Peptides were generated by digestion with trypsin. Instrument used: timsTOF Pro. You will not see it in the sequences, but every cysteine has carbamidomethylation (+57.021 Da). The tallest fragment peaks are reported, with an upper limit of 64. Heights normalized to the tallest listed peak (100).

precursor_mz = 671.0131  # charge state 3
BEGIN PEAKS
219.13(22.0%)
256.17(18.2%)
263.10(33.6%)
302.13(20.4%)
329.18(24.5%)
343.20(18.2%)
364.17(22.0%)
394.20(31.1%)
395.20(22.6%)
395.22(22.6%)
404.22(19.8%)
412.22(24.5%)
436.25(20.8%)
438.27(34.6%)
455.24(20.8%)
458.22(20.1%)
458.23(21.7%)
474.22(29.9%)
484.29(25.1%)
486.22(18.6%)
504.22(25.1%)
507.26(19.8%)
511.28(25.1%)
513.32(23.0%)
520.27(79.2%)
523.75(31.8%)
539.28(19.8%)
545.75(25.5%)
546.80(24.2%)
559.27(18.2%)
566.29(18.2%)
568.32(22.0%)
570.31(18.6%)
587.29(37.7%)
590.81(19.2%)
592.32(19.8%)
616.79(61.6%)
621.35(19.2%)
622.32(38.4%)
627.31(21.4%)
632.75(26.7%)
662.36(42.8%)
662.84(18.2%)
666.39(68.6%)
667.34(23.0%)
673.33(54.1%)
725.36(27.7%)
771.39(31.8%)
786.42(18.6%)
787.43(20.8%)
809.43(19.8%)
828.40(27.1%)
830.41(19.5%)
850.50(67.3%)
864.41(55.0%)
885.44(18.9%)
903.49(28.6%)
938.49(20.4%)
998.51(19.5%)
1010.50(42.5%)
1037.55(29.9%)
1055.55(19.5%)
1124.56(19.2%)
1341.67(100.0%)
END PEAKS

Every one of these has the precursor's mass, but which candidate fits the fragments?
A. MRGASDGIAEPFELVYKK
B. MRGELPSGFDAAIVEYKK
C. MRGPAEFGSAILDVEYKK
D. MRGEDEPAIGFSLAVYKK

B fits best.

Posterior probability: 99%
Assignments:
y3+ +YKK	438.27
y5+ +VE	666.39
y7+ +AI	850.50
y10++ +FDA	592.32
b4+	474.22
b5+ +L	587.29
b7+ +PS	771.39
b8+ +G	828.40
b10++ +FD	545.75
b12++ +AA	616.79
b13++ +I	673.33
int(AAI)	256.17